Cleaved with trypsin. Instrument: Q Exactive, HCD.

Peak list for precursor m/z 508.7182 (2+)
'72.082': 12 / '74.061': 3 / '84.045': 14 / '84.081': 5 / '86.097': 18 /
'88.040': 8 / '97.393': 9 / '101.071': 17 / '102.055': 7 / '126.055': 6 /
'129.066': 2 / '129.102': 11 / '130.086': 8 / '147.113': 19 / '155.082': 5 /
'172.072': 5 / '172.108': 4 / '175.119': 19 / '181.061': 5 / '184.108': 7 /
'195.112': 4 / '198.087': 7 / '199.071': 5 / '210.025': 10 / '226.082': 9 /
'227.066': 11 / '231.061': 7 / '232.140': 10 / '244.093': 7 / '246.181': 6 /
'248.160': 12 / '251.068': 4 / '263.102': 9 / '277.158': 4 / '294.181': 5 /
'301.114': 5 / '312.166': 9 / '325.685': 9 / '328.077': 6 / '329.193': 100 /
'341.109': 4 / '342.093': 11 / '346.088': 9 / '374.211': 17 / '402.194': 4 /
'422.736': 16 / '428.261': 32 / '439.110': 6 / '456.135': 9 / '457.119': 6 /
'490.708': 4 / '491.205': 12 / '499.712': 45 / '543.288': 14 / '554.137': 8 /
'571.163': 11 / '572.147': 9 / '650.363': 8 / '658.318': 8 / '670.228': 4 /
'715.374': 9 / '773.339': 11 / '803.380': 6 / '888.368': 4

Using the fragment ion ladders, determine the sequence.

In neutral form, the 2+ precursor at m/z 508.7182 has a mass of 1015.422 Da.

y ladder from the C-terminus, baseline water + proton = 19.018:
y1 175.119: +156.101 = R
y2 232.140: +57.021 = G
y3 329.193: +97.053 = P
y4 428.261: +99.068 = V
y5 543.288: +115.027 = D
y6 658.318: +115.030 = D
y7 773.339: +115.021 = D
y8 888.368: +115.029 = D
Last y ion to MH+: 128.06 = Q

Spectrum assigned to QDDDDVPGR (calc. 1015.421 Da).

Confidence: 99%
Assigned peaks: y1 at 175.119, y2 at 232.140, y3 at 329.193, y4 at 428.261, y5 at 543.288, y6 at 658.318, y7 at 773.339, y8 at 888.368, b2 at 244.093, y3-NH3 at 312.166, b2-H2O at 226.082, b2-NH3 at 227.066, b3-H2O at 341.109, b3-NH3 at 342.093, b4-H2O at 456.135, b4-NH3 at 457.119, b5-H2O at 571.163, b5-NH3 at 572.147, b6-H2O at 670.228, a1 at 101.071, p-H2O++ at 499.712, internal PG at 155.082, internal DD at 231.061, internal DDD at 346.088, imm V at 72.082, imm Q-NH3 at 84.045, imm D at 88.040